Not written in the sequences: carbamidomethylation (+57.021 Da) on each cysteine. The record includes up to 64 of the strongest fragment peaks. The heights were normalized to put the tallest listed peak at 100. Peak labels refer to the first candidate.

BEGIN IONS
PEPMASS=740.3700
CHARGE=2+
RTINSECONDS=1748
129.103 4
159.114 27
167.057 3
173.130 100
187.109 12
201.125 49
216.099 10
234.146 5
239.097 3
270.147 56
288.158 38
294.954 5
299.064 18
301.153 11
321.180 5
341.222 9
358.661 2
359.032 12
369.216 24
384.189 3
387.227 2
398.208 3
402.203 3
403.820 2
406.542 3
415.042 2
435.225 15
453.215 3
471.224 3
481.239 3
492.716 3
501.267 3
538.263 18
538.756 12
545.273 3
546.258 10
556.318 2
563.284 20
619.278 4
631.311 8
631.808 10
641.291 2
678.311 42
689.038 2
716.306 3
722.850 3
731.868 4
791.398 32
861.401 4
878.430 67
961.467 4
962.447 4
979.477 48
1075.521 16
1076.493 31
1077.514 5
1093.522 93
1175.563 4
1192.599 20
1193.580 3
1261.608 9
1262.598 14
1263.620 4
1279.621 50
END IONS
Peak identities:
129.103	y1-H2O
159.114	int. SV-CO
173.130	a2
187.109	int. SV
201.125	b2
216.099	int. NT
234.146	y2
270.147	b3-H2O
288.158	b3
301.153	int. SVN
321.180	y3
369.216	b4-H2O
387.227	b4
402.203	int. SVNT
435.225	y4
471.224	int. LDQN
481.239	y9-H2O 2+
501.267	b5
538.263	y10-H2O 2+
538.756	y10-NH3 2+
545.273	y5-H2O
546.258	y5-NH3
563.284	y5
631.311	y12-H2O 2+
631.808	y12-NH3 2+
678.311	y6
731.868	parent-NH3 2+
791.398	y7
861.401	y8-NH3
878.430	y8
961.467	y9-H2O
962.447	y9-NH3
979.477	y9
1075.521	y10-H2O
1076.493	y10-NH3
1093.522	y10
1175.563	y11-NH3
1192.599	y11
1261.608	y12-H2O
1262.598	y12-NH3
1279.621	y12
Rank 1: SISVNTSLDQNSSK
Match probability: 0.90
Formula: C59H102N18O26
Calculated monoisotopic mass: 1478.7213 Da
Explained intensity: 90%
Bond coverage: 11 of 13
Species: Homo sapiens
Neutral mass: 1478.725 Da

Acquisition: The sample analysed here came from Homo sapiens. Precursors were fragmented using HCD.